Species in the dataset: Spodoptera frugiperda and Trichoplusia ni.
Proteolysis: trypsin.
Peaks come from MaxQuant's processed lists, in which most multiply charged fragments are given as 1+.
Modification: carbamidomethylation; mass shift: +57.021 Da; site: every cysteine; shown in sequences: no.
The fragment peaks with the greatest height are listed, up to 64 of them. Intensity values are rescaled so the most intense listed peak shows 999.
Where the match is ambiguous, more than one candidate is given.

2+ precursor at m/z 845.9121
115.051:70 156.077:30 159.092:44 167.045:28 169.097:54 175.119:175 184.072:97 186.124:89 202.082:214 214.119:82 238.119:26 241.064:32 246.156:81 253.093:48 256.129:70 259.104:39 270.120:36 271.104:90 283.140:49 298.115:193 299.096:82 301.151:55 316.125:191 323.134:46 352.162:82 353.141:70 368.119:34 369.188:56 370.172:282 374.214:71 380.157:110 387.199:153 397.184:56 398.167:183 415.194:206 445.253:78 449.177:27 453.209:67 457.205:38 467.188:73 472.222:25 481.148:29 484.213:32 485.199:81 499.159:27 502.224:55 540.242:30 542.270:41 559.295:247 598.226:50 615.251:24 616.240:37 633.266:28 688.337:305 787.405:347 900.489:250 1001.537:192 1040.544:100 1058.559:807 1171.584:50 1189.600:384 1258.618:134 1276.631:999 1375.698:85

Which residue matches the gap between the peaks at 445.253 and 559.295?
That is a gap of 114.042, so it matches asparagine (N) (residue mass 114.043).

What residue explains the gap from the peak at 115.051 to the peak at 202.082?
It works out to 87.031, which fits serine (S) (residue mass 87.032).

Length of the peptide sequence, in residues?
Length: 17 residues.

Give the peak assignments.
y1 +R 175.119, y2 +A 246.156, y3 +Q 374.214, y4 +A 445.253, y5 +N 559.295, y6 +E 688.337, y7 +V 787.405, y8 +L 900.489, y9 +T 1001.537, y10 +G 1058.559, y11 +M 1189.600, y12 +S 1276.631, y13 +V 1375.698, b2 +GG 115.051, b3 +S 202.082, b4 +N 316.125, b5 +V 415.194, b6 +S 502.224, b7 +M 633.266, y5-NH3 542.270, y10-H2O 1040.544, y11-H2O 1171.584, y12-H2O 1258.618, b3-H2O 184.072, b4-H2O 298.115, b4-NH3 299.096, b5-H2O 397.184, b5-NH3 398.167, b6-H2O 484.213, b6-NH3 485.199, b7-H2O 615.251, b7-NH3 616.240, a5 387.199, internal-NV-CO 186.124, internal-NV 214.119, internal-GSN 259.104, internal-SNV-H2O 283.140, internal-SNV 301.151

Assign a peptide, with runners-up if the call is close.
* GGSNVSMGTLVENAQAR (0.99)

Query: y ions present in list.
y1, y2, y3, y4, y5, y6, y7, y8, y9, y10, y11, y12 and y13.

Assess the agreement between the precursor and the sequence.
From the calculated m/z, 845.9125, an error of -0.5 ppm follows.